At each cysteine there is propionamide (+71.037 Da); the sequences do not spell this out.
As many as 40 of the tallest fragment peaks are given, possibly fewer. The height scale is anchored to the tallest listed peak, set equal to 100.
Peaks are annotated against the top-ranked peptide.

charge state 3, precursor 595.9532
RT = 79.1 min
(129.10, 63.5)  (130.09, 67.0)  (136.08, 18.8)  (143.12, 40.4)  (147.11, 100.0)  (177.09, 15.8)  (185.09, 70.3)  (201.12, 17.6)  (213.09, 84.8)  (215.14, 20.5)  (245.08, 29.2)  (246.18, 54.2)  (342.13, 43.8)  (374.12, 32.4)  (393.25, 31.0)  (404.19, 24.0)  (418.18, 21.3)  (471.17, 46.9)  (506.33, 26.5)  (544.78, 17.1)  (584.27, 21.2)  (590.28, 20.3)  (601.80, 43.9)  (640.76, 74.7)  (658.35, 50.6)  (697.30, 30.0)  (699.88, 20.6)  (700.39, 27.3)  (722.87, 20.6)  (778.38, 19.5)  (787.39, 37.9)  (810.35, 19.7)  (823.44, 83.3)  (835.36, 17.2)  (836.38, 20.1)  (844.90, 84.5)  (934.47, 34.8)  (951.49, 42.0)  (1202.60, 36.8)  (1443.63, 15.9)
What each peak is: 129.10 -> y1-H2O, 130.09 -> y1-NH3, 147.11 -> y1, 185.09 -> a2, 213.09 -> b2, 245.08 -> DE internal, 246.18 -> y2, 342.13 -> b3, 374.12 -> DEE internal, 393.25 -> y3, 418.18 -> b8²⁺, 471.17 -> b4, 506.33 -> y4, 544.78 -> y9²⁺, 590.28 -> p-NH3³⁺, 601.80 -> y11²⁺, 640.76 -> b12²⁺, 658.35 -> y12²⁺, 697.30 -> b13²⁺, 722.87 -> y13²⁺, 778.38 -> y14-H2O²⁺, 787.39 -> y14²⁺, 823.44 -> y7, 835.36 -> b8, 836.38 -> y15-NH3²⁺, 844.90 -> y15²⁺, 934.47 -> y8-NH3, 951.49 -> y8, 1202.60 -> y11
Putative peptide: PDEEIGGHQGMELFVK
Reliability: secure
Chemical formula: C78H120N20O26S; Explained intensity: 84%; Backbone bonds with an ion: 12 of 15; From protein: N-acyl-aliphatic-L-amino acid amidohydrolase (ACY1, F1MR63); Taxon: Bos taurus; Measured neutral mass: 1784.838 Da

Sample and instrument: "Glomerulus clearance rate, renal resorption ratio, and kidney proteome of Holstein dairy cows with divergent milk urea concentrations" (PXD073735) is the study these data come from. The sample under study is from Bos taurus. Sample conditions: strain: German Holstein; material: kidney cortex and medulla; medium: total mixed ration, 15% crude protein. The proteins underwent trypsin digestion. Measured on Q Exactive HF.